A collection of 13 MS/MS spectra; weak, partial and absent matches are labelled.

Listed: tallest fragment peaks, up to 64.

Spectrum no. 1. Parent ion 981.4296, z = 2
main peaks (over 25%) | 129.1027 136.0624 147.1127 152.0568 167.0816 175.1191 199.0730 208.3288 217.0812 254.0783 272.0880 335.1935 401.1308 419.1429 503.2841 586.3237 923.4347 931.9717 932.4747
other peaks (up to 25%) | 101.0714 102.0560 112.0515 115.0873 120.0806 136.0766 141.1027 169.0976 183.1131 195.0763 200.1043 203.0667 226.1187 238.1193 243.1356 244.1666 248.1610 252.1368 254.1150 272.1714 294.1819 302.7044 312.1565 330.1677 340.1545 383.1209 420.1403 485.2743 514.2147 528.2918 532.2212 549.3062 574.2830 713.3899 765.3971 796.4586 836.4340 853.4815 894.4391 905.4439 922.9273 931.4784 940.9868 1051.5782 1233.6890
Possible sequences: no reliable match

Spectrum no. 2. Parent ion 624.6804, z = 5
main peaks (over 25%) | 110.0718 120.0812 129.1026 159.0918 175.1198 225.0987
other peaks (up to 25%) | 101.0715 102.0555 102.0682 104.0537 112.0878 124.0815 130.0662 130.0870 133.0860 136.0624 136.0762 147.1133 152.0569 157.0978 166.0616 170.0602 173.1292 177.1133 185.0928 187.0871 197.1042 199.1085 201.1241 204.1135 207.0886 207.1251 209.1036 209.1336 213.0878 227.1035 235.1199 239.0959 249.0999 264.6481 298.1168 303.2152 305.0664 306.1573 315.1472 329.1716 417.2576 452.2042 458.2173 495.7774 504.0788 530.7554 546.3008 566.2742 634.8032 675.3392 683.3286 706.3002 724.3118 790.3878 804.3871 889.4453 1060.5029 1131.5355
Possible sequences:
- WQHSPDGMVHS[+79.9663]PTLTPHAGAQEEENKR | 55%
- WQHS[+79.9663]PDGMVHSPTLTPHAGAQEEENKR | 40%
Localization is not certain.
Peak annotations (first sequence): 101.0715: Q immonium; 102.0555: E immonium; 104.0537: M immonium; 110.0718: H immonium; 112.0878: R-NH3 immonium; 157.0978: int. SP-CO; 159.0918: W immonium; 175.1198: y1; 185.0928: int. SP; 197.1042: int. HS-CO; 199.1085: int. PT; 207.0886: int. HS-H2O; 207.1251: int. PH-CO; 209.1036: int. HA; 209.1336: y3++; 213.0878: int. PD; 225.0987: int. HS; 235.1199: int. PH; 264.6481: y4-H2O++; 298.1168: b2-NH3; 303.2152: y2; 305.0664: int. HS[+79.9663]; 306.1573: int. PHA; 315.1472: b2; 329.1716: y5-H2O++; 417.2576: y3; 452.2042: b3; 458.2173: y7-NH3++; 530.7554: y9++; 546.3008: y4; 566.2742: y10++; 634.8032: y11++; 675.3392: y5; 683.3286: y12++; 706.3002: b19+++; 790.3878: y14++; 804.3871: y6; 889.4453: y16++; 1060.5029: y9; 1131.5355: y10

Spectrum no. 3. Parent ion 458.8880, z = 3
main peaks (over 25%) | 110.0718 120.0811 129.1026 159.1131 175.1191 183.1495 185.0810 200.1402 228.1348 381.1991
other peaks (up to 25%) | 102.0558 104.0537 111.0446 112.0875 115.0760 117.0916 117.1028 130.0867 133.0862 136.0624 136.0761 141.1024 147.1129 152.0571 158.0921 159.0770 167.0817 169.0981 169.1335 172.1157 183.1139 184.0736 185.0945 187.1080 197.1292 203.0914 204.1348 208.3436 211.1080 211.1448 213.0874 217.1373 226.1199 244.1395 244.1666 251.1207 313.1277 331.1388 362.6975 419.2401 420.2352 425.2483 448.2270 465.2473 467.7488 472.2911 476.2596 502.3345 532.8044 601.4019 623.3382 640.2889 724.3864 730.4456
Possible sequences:
- DPLNLTNKHS[+79.9663]R | 98%
Modifications: phosphorylation on S10 | Chemical formula: C54H92N19O21P | Calculated mass: 1373.6453 Da | Order taken from the database: D1-P2, L3-S10
Peak annotations: 110.0718: H immonium; 112.0875: R-NH3 immonium; 158.0921: y1-NH3; 175.1191: y1; 185.0945: a2; 213.0874: b2; 244.1395: y2-H3PO4; 362.6975: y6-H3PO4++; 381.1991: y3-H3PO4; 419.2401: y7-H3PO4++; 476.2596: y8-H3PO4++; 532.8044: y9-H3PO4++; 623.3382: y5-H3PO4; 724.3864: y6-H3PO4

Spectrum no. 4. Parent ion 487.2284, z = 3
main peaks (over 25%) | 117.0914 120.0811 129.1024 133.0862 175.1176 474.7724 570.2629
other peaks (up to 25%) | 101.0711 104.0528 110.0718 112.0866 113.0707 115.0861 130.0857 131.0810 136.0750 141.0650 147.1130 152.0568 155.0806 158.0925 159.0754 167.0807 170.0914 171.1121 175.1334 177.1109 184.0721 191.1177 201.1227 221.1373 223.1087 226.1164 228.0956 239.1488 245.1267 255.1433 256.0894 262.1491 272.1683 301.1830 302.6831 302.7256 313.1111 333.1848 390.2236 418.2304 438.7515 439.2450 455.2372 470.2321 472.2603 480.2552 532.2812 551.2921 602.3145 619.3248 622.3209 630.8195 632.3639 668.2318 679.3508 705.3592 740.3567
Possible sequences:
- RTGS[+79.9663]ADIGAAFASR | 60%
- RT[+79.9663]GSADIGAAFASR | 40%
Localization is not certain.
Peak annotations (first sequence): 112.0866: R-NH3 immonium; 120.0811: F immonium; 158.0925: b3++; 175.1176: y1; 245.1267: y2-NH3; 262.1491: y2; 333.1848: y3; 455.2372: b5-H3PO4; 480.2552: y4; 551.2921: y5; 570.2629: b6-H3PO4; 622.3209: y6; 668.2318: b6; 679.3508: y7; 740.3567: b8-H3PO4

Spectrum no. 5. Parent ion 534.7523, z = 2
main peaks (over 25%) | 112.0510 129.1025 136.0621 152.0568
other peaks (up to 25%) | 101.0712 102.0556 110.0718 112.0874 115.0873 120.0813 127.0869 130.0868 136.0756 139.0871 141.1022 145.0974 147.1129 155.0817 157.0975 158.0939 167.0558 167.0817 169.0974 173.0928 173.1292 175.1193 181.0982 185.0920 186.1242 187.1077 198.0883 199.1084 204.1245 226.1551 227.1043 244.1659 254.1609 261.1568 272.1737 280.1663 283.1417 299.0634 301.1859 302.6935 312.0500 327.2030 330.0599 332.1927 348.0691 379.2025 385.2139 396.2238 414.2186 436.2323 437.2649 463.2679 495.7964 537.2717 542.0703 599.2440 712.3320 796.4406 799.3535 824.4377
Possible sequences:
- TAPSLSST[+79.9663]PK | 55%
- TAPSLSS[+79.9663]TPK | 20%
- TAPSLS[+79.9663]STPK | 20%
Localization is not certain.
Peak annotations (first sequence): 129.1025: y1-H2O; 130.0868: y1-NH3; 145.0974: a2; 147.1129: y1; 155.0817: b2-H2O; 173.0928: b2; 226.1551: y2-H2O; 244.1659: y2; 327.2030: y3-H3PO4; 599.2440: y5; 712.3320: y6; 799.3535: y7

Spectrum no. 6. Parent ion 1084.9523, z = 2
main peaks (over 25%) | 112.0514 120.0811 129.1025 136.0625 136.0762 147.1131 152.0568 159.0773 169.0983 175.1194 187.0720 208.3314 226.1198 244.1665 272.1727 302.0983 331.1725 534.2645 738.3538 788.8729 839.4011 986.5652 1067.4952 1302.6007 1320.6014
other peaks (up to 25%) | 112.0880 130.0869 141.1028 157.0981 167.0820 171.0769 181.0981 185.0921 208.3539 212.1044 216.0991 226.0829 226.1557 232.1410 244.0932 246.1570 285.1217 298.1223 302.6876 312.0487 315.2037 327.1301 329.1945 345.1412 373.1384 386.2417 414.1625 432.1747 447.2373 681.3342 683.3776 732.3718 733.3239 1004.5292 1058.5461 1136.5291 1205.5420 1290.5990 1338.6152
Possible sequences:
- GVSTGGEYPSS[+79.9663]PMTGFSNTGR | 90%
- GVSTGGEYPS[+79.9663]SPMTGFSNTGR | 5%
Localization is not certain.
Modifications: phosphorylation on S11 | Chemical formula: C87H134N25O36PS | Calculated mass: 2167.8882 Da | Order taken from the database: G1-V2, S3-S11, P12-M13, N18-T19
Peak annotations (first sequence): 112.0880: R-NH3 immonium; 120.0811: F immonium; 129.1025: a2; 136.0762: Y immonium; 157.0981: b2; 175.1194: y1; 216.0991: int. TGG; 226.0829: int. GGE-H2O; 226.1198: b3-H2O; 232.1410: y2; 244.0932: int. GGE; 345.1412: int. TGGE; 447.2373: y4; 534.2645: y5; 681.3342: y6; 733.3239: b8-H2O; 738.3538: y7; 839.4011: y8; 1067.4952: y10; 1136.5291: y11-H3PO4; 1320.6014: y13-H3PO4

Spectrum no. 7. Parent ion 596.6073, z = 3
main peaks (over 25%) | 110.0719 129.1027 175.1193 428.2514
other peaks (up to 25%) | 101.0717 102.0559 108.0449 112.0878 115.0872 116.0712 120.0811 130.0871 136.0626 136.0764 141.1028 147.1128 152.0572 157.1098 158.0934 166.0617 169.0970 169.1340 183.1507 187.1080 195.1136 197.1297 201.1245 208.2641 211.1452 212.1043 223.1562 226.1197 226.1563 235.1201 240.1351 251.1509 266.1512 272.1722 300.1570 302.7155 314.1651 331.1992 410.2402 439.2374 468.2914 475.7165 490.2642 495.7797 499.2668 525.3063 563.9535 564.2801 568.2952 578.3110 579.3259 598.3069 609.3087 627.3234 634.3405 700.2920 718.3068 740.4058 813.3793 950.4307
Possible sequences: no peptide assigned

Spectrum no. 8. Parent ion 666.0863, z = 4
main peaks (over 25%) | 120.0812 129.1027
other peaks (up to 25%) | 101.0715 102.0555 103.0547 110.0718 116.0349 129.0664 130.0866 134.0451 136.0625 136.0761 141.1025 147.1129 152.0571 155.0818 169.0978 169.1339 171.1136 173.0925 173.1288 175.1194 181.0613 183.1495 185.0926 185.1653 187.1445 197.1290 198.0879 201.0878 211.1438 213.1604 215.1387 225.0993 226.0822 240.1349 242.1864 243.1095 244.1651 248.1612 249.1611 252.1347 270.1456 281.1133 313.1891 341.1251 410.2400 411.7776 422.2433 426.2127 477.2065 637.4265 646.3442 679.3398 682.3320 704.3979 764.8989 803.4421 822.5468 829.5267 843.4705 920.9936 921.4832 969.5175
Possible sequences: unidentified

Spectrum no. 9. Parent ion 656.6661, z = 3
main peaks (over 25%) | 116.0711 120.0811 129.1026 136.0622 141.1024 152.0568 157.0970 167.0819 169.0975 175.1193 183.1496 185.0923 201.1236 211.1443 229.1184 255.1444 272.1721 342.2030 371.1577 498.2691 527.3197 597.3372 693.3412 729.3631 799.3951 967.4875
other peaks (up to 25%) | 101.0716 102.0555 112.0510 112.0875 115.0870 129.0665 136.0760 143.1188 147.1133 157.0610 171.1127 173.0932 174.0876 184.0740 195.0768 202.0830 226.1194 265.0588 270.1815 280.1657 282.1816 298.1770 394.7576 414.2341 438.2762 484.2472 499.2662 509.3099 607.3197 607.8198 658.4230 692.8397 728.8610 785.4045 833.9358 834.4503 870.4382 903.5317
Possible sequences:
- SPTKIPS[+79.9663]PLPASDVPEPR | 98%
Modifications: phosphorylation on S7 | Chemical formula: C84H139N22O30P | Calculated mass: 1966.9765 Da | Order taken from the database: S1-P2, T3-K4, P6-L9, S12-D13, P15-E16
Peak annotations: 102.0555: E immonium; 112.0875: R-NH3 immonium; 157.0970: a2; 167.0819: b2-H2O; 175.1193: y1; 185.0923: b2; 255.1444: y2-NH3; 272.1721: y2; 282.1816: int. LPA; 371.1577: int. PASD; 414.2341: b4; 484.2472: y9++; 498.2691: y4; 499.2662: y4 iso1; 509.3099: b5-H2O; 527.3197: b5; 597.3372: y5; 799.3951: y7; 870.4382: y8; 903.5317: b9-H3PO4; 967.4875: y9

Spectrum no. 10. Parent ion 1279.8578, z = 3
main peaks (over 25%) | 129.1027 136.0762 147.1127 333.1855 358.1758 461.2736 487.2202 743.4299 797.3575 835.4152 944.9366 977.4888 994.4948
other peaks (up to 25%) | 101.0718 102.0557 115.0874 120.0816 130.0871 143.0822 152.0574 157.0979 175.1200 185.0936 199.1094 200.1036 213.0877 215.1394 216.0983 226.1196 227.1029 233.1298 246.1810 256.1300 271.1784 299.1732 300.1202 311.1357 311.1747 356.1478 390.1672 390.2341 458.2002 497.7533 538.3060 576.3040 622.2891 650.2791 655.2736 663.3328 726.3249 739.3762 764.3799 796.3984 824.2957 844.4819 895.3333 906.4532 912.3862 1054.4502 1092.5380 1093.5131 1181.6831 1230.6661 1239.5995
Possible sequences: unidentified

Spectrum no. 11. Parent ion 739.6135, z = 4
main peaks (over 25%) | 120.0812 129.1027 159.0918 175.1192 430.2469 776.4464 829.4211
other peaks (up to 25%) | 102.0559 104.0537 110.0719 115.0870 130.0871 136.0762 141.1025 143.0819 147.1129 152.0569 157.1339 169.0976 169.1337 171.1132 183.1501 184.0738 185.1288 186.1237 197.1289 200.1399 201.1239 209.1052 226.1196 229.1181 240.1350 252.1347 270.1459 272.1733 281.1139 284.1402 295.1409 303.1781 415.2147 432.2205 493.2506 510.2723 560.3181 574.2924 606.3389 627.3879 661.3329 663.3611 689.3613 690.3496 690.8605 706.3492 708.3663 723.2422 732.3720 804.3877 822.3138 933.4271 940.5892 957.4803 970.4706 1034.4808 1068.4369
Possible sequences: not identified

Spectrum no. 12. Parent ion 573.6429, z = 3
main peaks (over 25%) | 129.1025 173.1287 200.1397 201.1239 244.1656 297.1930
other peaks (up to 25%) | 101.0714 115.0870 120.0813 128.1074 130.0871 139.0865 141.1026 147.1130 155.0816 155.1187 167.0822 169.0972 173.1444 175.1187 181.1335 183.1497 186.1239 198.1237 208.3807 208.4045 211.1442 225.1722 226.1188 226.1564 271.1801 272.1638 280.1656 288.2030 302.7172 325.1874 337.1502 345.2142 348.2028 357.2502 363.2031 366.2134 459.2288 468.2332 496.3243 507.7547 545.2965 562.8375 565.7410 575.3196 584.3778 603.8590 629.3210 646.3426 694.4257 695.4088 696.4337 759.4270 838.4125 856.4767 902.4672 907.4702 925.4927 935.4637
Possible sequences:
- TVAKPAKS[+79.9663]PITAETPK | 99%
Modifications: phosphorylation on S8 | Chemical formula: C73H128N19O26P | Calculated mass: 1717.9016 Da | Order taken from the database: T1-V2, K4-K7, A12-E13
Peak annotations: 129.1025: y1-H2O; 130.0871: y1-NH3; 147.1130: y1; 173.1287: a2; 201.1239: b2; 226.1564: y2-H2O; 244.1656: y2; 272.1638: b3; 297.1930: int. AKP; 345.2142: y3; 545.2965: y5; 629.3210: y6-NH3; 646.3426: y6; 696.4337: b7; 759.4270: y7; 856.4767: y8; 925.4927: y9-H3PO4

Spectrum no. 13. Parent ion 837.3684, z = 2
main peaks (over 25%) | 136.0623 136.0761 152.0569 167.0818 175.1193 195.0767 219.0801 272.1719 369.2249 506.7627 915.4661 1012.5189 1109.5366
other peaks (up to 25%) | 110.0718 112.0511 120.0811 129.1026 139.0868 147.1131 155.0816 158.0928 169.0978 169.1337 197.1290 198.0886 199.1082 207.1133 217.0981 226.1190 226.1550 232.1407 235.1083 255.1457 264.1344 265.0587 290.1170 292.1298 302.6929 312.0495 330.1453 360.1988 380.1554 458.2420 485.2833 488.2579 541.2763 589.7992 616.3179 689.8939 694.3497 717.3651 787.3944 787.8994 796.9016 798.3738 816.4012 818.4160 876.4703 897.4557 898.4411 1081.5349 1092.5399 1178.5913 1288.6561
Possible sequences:
- FSYPS[+79.9663]PPTTQQQGR | 99%
Modifications: phosphorylation on S5 | Chemical formula: C70H105N20O26P | Calculated mass: 1672.7247 Da | Order taken from the database: F1-S2, Y3-S5
Peak annotations: 120.0811: F immonium; 136.0761: Y immonium; 158.0928: y1-NH3; 175.1193: y1; 199.1082: int. PT; 207.1133: a2; 217.0981: b2-H2O; 232.1407: y2; 235.1083: b2; 265.0587: int. PS[+79.9663]; 360.1988: y3; 488.2579: y4; 506.7627: y9++; 541.2763: y10-H3PO4++; 589.7992: y11-H3PO4++; 616.3179: y5; 717.3651: y6; 818.4160: y7; 897.4557: y8-H2O; 898.4411: y8-NH3; 915.4661: y8; 1012.5189: y9; 1081.5349: y10-H3PO4; 1178.5913: y11-H3PO4

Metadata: This sample is of Neurospora crassa origin. The instrument used was Q Exactive.